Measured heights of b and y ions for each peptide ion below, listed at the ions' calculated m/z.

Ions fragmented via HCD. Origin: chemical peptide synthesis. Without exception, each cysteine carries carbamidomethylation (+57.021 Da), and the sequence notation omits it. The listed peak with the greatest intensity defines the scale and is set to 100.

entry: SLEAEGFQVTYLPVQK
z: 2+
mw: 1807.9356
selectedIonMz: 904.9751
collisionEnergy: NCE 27
m/z  RA %  ion
147.113  3  y1
201.123  18  b2
275.171  8  y2
330.166  15  b3
374.240  2  y3
401.203  10  b4
471.293  100  y4
530.246  5  b5
584.377  18  y5
587.267  4  b6
734.336  5  b7
740.396  1  y13 2+
747.440  10  y6
848.488  26  y7
862.394  4  b8
947.556  16  y8
961.463  5  b9
1062.510  1  b10
1075.615  15  y9
1222.683  7  y10
1225.573  1  b11
1279.704  22  y11
1338.658  2  b12
1408.747  8  y12
1479.784  5  y13
1608.827  2  y14

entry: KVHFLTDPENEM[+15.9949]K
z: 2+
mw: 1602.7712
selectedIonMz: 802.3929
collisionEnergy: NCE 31
m/z  RA %  ion
147.113  9  y1
228.171  4  b2
294.148  26  y2
365.230  33  b3
512.298  19  b4
537.234  12  y4
591.301  4  b10 2+
625.382  21  b5
688.811  73  y11 2+
726.430  6  b6
729.340  7  b12 2+
738.345  12  y12 2+
763.329  100  y6
841.457  66  b7
878.356  7  y7
979.404  24  y8
1067.552  10  b9
1092.488  32  y9
1181.595  8  b10
1239.556  26  y10
1310.638  12  b11
1376.615  5  y11

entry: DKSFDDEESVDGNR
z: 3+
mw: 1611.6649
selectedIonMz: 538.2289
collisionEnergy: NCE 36
m/z  RA %  ion
175.119  14  y1
244.129  9  b2
280.643  1  y5 2+
289.162  2  y2
331.161  6  b3
346.183  89  y3
461.210  100  y4
478.230  4  b4
560.279  30  y5
593.257  14  b5
647.311  49  y6
708.284  15  b6
776.353  9  y7
837.326  8  b7
966.369  4  b8
1053.401  4  b9

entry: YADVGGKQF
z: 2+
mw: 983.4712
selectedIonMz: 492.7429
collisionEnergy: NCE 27
m/z  RA %  ion
166.086  17  y1
235.108  68  b2
294.145  12  y2
318.179  2  y6 2+
350.135  94  b3
410.203  1  b8 2+
422.240  6  y3
449.203  9  b4
479.261  13  y4
506.225  3  b5
536.283  94  y5
563.246  2  b6
635.351  36  y6
691.341  5  b7
750.378  100  y7
819.400  12  b8
821.415  36  y8

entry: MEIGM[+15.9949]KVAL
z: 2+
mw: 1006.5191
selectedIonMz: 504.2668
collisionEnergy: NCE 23
m/z  RA %  ion
132.102  19  y1
203.139  28  y2
261.090  100  b2
302.207  2  y3
374.174  16  b3
374.225  23  y7 2+
403.201  8  b7 2+
430.302  6  y4
438.720  25  b8 2+
577.338  6  y5
578.231  4  b5
634.359  58  y6
706.326  5  b6
747.443  88  y7
805.395  31  b7

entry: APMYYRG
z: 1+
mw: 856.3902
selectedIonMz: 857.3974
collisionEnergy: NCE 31
m/z  RA %  ion
169.097  42  b2
232.140  31  y2
300.138  93  b3
395.204  33  y3
463.201  100  b4
558.267  22  y4
626.264  38  b5
689.308  16  y5
782.365  61  b6
786.360  15  y6

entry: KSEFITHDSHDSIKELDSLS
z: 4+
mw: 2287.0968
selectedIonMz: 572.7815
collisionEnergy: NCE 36
m/z  RA %  ion
106.050  100  y1
110.071  26  imm(H)
173.092  1  b3 2+
216.134  7  b2
219.134  11  y2
345.177  6  b3
394.856  1  b10 3+
422.222  3  b7 2+
433.198  5  b11 3+
462.209  4  b12 3+
479.735  7  b8 2+
492.245  10  b4
523.251  3  b9 2+
542.602  2  b14 3+
585.616  10  b15 3+
591.781  6  b10 2+
599.627  2  y16 3+
605.329  8  b5
623.311  17  b16 3+
649.294  14  b11 2+
661.653  7  b17 3+
690.664  12  b18 3+
691.664  3  y18 3+
692.810  21  b12 2+
706.377  4  b6
749.352  20  b13 2+
813.400  5  b14 2+
843.436  2  b7
877.921  7  b15 2+
934.463  8  b16 2+
958.463  5  b8
991.976  2  b17 2+
1045.495  2  b9

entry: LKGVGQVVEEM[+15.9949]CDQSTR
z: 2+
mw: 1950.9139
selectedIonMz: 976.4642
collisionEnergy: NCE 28
m/z  RA %  ion
175.119  10  y1
242.186  22  b2
363.199  13  y3
398.276  17  b4
491.257  47  y4
583.356  25  b6
606.284  8  y5
682.425  41  b7
766.315  19  y6
781.493  32  b8
855.875  33  y15 2+
910.536  10  b9
913.350  18  y7
919.922  59  y16 2+
1039.578  18  b10
1042.393  31  y8
1171.435  85  y9
1270.504  100  y10
1369.572  47  y11
1461.671  18  b13
1497.631  18  y12
1554.652  63  y13
1710.742  41  y15